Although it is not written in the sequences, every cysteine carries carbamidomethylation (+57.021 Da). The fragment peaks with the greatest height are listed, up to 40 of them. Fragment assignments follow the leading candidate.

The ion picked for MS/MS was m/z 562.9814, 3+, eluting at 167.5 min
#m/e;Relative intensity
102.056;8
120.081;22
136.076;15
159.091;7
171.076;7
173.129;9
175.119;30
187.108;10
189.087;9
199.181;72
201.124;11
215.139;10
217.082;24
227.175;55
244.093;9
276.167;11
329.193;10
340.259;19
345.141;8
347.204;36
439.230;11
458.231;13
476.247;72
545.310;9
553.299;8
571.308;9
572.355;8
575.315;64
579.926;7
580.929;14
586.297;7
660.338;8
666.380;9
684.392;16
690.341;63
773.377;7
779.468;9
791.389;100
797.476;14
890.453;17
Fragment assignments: 175.119 is y1 +R; 276.167 is y2 +T; 347.204 is y3 +A; 476.247 is y4 +E; 575.315 is y5 +V; 690.341 is y6 +D; 791.389 is y7 +T; 890.453 is y8 +V; 227.175 is b2 +LL; 340.259 is b3 +L; 797.476 is b8; 329.193 is y3-H2O; 458.231 is y4-H2O; 773.377 is y7-H2O; 779.468 is b8-H2O; 199.181 is a2; 173.129 is int(VT-CO); 189.087 is int(TD-CO); 201.124 is int(VT); 215.139 is int(LT); 217.082 is int(TD); 244.093 is int(DGA); 345.141 is int(TDGA); 102.056 is imm. E
Peptide call: LLLLTDGAVTDVEATR, probability 99%
Modified residues: none
Chemical formula: C73H127N19O26
Mass error: +1.4 ppm
Bond coverage: 10 of 15
From protein: Copine-1 (CPNE1, Q99829)
Residues: 417-432
Observed mass: 1685.922 Da
Residues the ladder does not order: L4-A8

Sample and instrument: The material is from Homo sapiens. Experimental condition: material: colorectal tissue, microdissected cells (FFPE); clinical group: cancer. Fragmented by HCD.